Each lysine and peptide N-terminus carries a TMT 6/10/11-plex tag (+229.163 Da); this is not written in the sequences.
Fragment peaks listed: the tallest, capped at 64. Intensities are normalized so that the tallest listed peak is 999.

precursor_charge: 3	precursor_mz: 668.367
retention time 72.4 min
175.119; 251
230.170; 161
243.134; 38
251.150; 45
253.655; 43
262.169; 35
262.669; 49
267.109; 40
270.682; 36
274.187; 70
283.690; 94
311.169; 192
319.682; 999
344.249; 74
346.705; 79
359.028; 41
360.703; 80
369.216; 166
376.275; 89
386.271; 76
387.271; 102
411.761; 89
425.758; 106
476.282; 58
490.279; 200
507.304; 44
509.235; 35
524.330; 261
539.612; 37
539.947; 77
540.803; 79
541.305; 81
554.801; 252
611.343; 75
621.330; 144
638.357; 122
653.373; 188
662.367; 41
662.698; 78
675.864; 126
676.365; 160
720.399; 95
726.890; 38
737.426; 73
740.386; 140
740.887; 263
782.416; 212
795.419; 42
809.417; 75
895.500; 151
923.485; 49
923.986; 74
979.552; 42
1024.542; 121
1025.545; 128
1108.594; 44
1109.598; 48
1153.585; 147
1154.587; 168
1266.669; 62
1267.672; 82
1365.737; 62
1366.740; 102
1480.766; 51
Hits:
* RHDVIEELEEHLVR (very high, 99%)
Modified residues: only the fixed ones
Chemical formula: C84[13C]4H144N25[15N]O27
Monoisotopic mass: 2002.0799 Da
Bonds covered: 13 of 13
Protein match: Z band alternatively spliced PDZ-motif protein 67, isoform G (Zasp67, Q9VT49)
Position in protein: 603-616
Precursor neutral mass: 2002.079 Da
Identified fragments:
175.119	y1
230.170	intact tag
243.134	int. IE
251.150	int. HL
253.655	b2-NH3^2
262.169	b2^2
262.669	y4^2
267.109	int. EH
274.187	y2
311.169	b3-NH3^2
319.682	b3^2
360.703	b4-NH3^2
369.216	b4^2
386.271	b1
387.271	y3
425.758	b5^2
490.279	b6^2
507.304	y4-NH3
509.235	int. LEEH
524.330	y4
539.947	y13^3
554.801	b7^2
611.343	b8^2
621.330	b3-NH3
638.357	b3
653.373	y5
662.367	parent-H2O^3
662.698	parent-NH3^3
675.864	b9^2
676.365	b9^2 isotope
720.399	b4-NH3
737.426	b4
740.386	b10^2
740.887	y12^2
782.416	y6
809.417	y13^2
895.500	y7
979.552	b6
1024.542	y8
1025.545	y8 isotope
1108.594	b7
1109.598	b7 isotope
1153.585	y9
1154.587	y9 isotope
1266.669	y10
1267.672	y10 isotope
1365.737	y11
1366.740	y11 isotope
1480.766	y12

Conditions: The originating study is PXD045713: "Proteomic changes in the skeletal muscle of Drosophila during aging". Origin (species): Drosophila melanogaster. Sample conditions: run type: fraction series; strain: w1118; material: thorax (skeletal muscle), male; mixed conditions: age 1 week and 8 weeks; fraction: 6. Digest: trypsin. The instrument in this experiment was Orbitrap Fusion; ions were fragmented by HCD.